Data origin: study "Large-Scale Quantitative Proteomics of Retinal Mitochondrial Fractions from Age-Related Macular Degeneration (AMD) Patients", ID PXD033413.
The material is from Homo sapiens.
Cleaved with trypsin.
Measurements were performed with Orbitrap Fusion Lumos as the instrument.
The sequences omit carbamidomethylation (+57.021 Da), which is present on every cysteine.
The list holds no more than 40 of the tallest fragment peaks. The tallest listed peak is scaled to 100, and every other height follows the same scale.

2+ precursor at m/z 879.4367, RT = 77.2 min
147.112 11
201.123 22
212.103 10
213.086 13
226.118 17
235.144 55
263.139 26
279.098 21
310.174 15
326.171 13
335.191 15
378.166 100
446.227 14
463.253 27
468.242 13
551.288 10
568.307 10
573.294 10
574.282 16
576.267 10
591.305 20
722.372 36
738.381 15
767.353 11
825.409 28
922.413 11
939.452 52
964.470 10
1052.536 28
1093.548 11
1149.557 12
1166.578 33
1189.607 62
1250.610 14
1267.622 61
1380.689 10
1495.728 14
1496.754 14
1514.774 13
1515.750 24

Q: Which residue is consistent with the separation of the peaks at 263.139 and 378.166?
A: A gap of 115.027 fits aspartate (D), residue mass 115.027.

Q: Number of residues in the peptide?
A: It has 15 residues.

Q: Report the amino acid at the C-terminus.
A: K, that is, lysine.

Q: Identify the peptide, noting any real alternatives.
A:
- VYDITNLNSFQQTSK (almost certain)

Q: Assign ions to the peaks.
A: y1 147.11 | a2 235.14 | b2 263.14 | internal YD 279.10 | y3 335.19 | b3 378.17 | y4-NH3 446.23 | y4 463.25 | y5-H2O 573.29 | b5-H2O 574.28 | y5 591.31 | y6 738.38 | y7 825.41 | y8 939.45 | y9 1052.54 | b10-H2O 1149.56 | y10 1166.58 | y11-NH3 1250.61 | y11 1267.62 | y13 1495.73

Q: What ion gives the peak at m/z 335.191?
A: m/z 335.191 = y3; the last 3 residues (TSK), charge 1+.